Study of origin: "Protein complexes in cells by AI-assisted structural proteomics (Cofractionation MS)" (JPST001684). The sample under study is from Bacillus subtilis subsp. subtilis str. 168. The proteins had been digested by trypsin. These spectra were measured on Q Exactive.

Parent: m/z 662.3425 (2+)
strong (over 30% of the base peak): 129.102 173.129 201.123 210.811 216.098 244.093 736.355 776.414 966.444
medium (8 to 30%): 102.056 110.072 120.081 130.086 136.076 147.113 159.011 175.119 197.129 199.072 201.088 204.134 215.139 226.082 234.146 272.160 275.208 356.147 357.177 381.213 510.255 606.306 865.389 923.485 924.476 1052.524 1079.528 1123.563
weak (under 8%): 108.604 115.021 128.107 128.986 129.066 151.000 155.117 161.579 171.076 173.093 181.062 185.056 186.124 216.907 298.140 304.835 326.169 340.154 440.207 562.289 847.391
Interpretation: SLAEFGLSEDKK, 99%
Modified residues: none | Elemental formula: C58H94N14O21 | Matched intensity: 37% | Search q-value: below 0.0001 | Organism: Bacillus subtilis | Order not shown by the fragments: S1-L2, G6-L7, S8-D10
Fragment ions: {"147.113": "y1", "275.208": "y2", "606.306": "y5", "776.414": "y7", "923.485": "y8", "1052.524": "y9", "1123.563": "y10", "562.289": "y10^2", "201.123": "b2", "272.160": "b3", "129.102": "y1-18", "130.086": "y1-17", "173.129": "a2", "102.056": "E immonium", "120.081": "F immonium"}